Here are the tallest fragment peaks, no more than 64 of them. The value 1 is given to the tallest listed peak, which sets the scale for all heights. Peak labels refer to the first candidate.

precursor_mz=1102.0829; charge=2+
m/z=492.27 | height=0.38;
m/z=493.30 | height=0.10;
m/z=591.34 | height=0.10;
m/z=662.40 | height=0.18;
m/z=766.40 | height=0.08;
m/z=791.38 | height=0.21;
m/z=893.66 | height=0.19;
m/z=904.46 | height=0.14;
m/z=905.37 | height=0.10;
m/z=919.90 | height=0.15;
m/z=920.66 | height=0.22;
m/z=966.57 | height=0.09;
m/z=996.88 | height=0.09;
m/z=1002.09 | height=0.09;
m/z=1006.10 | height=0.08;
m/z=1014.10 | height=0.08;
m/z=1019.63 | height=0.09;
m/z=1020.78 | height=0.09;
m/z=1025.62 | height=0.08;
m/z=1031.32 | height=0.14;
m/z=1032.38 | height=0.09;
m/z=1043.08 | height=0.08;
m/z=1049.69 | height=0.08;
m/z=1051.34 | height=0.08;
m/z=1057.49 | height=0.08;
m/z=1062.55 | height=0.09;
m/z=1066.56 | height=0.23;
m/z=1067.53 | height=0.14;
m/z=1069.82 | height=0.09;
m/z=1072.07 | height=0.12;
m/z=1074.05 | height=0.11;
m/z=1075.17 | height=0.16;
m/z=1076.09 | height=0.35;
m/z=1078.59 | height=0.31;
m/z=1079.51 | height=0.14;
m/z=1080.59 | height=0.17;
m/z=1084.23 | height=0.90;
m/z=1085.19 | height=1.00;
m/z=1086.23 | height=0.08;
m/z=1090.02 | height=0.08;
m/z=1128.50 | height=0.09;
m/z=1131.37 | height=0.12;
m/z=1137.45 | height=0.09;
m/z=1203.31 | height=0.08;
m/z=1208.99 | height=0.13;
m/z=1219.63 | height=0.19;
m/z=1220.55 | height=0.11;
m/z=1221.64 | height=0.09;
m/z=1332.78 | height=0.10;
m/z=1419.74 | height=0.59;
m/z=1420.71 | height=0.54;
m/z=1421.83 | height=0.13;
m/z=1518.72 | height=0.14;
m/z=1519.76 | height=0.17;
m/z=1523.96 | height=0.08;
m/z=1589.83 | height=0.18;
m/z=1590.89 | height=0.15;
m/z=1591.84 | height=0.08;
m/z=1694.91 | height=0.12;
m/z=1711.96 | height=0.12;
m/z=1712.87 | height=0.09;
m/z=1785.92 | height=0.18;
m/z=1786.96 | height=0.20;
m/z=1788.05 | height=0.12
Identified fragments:
- y4, 492.27
- y5 +V, 591.34
- y6 +A, 662.40
- y7 +E, 791.38
- y8 +L, 904.46
- y11 +DSL, 1219.63
- y12 +L, 1332.78
- y13 +S, 1419.74
- y14 +V, 1518.72
- y15 +A, 1589.83
- y17 +PV, 1785.92
- y17(2+), 893.66
- b18, 1711.96
- b9-H2O, 766.40
- b11-H2O, 966.57
- y4 M+1, 493.30
- y11 M+1, 1220.55
- y13 M+1, 1420.71
- y14 M+1, 1519.76
- y15 M+1, 1590.89
- b18 M+1, 1712.87
- y17 M+1, 1786.96
Candidate: TTGSAPVAVSLDSLLEAVGPYR (prob. 99%)
Modifications: none | Monoisotopic mass: 2202.1532 Da | Precursor error: -0.9 ppm | Matched intensity: 39% | From protein: CL1 (CHLRE_06g278090v5, A0A2K3DNS9) | Location: 343-364 | Species: Chlamydomonas reinhardtii | Neutral mass: 2202.151 Da | Order not fixed by the main ion series: T1-A5, P6-V7, D12-L14, G19-R22

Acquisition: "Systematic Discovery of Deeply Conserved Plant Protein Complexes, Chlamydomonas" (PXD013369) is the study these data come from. organism=Chlamydomonas reinhardtii. Recorded for this sample: run type: fraction series; strain: UTEX 2337 (cell wall-less); material: whole cells; extract: nuclear extract (CelLytic PN kit); method: size exclusion fractionation (BioSep-SEC-s4000), Orbitrap Fusion; fraction: 14. The protease used was trypsin. Fragment masses are of low resolution, good to about 0.5 m/z.